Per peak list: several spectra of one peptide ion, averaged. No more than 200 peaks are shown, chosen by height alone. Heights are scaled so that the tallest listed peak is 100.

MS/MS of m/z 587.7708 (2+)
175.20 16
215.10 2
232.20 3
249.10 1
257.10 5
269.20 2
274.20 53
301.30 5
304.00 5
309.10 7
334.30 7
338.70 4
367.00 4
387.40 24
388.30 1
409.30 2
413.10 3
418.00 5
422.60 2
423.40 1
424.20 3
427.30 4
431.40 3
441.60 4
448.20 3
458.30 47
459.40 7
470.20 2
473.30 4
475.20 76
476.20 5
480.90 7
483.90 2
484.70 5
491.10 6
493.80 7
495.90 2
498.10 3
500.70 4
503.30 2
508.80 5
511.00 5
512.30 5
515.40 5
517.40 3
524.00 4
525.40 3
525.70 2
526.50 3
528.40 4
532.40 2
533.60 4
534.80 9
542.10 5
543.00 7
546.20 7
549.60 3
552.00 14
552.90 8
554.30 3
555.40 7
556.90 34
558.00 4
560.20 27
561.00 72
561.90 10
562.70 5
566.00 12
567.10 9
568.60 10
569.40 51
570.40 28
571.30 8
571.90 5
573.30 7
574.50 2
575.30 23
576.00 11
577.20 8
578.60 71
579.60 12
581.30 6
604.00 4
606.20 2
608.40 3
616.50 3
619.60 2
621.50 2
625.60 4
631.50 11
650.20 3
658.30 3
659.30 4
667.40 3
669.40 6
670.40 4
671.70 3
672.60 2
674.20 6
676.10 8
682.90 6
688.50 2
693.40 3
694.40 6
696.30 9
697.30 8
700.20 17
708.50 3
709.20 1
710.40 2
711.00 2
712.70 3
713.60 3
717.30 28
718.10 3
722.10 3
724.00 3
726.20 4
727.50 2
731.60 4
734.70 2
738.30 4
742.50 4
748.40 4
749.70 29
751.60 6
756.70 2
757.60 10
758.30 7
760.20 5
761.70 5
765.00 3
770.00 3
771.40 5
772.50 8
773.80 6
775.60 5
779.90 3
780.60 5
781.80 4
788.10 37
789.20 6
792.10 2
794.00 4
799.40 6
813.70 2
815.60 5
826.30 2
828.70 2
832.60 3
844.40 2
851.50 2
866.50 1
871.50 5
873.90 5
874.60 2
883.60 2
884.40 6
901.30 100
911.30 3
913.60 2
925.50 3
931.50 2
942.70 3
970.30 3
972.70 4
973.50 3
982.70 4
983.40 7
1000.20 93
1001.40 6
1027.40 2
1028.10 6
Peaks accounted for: b8 (901.30), b9 (1000.20), b4 (475.20), p-H2O++ (578.60), y2 (274.20), y4 (458.30), b7 (788.10), b6 (717.30), a5 (560.20), y3 (387.40), b6-NH3 or y6 (700.20), y1 (175.20), y7 (757.60), y4 isotope (459.40), b7 isotope (789.20), b4 isotope (476.20), y8 (871.50), b2 (304.00), b3 (418.00), y3 isotope (388.30)
Proposed sequence: C(pyrocam)C(cam)NGLEALVR (confident, 99%)
PTMs: cyclised carbamidomethylation on C1 and carbamidomethylation on C2; Calculated mass: 1173.5271 Da; Share of listed intensity explained: 42%; Source protein: Pentafunctional AROM polypeptide (aro1, Q9P7R0); Residues: 1539-1548

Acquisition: Species sampled: Schizosaccharomyces pombe. These are CID spectra. Fragment tolerance: 0.5 m/z.